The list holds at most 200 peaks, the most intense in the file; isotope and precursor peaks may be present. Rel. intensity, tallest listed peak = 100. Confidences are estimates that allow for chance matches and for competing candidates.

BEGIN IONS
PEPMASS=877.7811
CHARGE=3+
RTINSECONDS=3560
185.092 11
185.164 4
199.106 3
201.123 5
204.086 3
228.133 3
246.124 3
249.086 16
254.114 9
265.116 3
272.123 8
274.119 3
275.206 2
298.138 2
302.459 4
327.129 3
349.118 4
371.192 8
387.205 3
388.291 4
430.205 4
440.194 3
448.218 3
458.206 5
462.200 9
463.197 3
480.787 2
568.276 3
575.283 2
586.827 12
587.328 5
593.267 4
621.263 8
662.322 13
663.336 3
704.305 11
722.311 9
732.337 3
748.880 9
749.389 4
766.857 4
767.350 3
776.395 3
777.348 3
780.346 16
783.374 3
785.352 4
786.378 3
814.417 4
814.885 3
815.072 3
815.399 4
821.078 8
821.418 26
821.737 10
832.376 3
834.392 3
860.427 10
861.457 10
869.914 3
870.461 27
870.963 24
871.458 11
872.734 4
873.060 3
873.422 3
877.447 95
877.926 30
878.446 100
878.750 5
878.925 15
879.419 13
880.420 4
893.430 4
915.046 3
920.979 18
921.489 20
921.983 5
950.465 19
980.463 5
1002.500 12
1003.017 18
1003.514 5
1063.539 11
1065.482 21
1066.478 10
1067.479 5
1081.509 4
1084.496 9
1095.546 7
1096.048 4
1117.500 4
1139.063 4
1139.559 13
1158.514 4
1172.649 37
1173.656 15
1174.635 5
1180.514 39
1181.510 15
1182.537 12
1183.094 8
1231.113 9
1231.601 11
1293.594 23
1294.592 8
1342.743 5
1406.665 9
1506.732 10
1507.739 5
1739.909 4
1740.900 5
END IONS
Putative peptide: AVPSSWYTPNDAGLPDVKETDIKK (0.90)
Backbone bonds with an ion: 11 of 23 | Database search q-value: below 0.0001 | Protein: Carboxylesterase type B domain-containing protein (100121165, A0A7M7G691) | Position in protein: 511-534 | Taxon: Nasonia vitripennis | Observed mass: 2630.321 Da
Assigned peaks:
y2+	275.21
y3+	388.29
y8++	480.79
y10+	1172.65
y10++	586.83
y12+	1342.74
y16+	1739.91
y16++	870.46
y17++	920.98
y18++	1002.50
y19++	1095.55
y20++	1139.06
y22++	1231.11
y22+++	821.08
y16-H2O++	861.46
int(PSS-H2O)	254.11
int(PSS)	272.12
int(PND)	327.13
int(VPSS)	371.19
int(PSSWY)	621.26
int(PSSWYT)	722.31
y10++ iso1	587.33
y16++ iso1	870.96
y16++ iso2	871.46
y19++ iso1	1096.05
y10+ iso1	1173.66
y16+ iso1	1740.90

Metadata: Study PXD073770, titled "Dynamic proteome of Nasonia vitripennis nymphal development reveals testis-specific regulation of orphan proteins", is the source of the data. The biological material was derived from Nasonia vitripennis. The proteins had been digested by trypsin. Recorded on Q Exactive HF.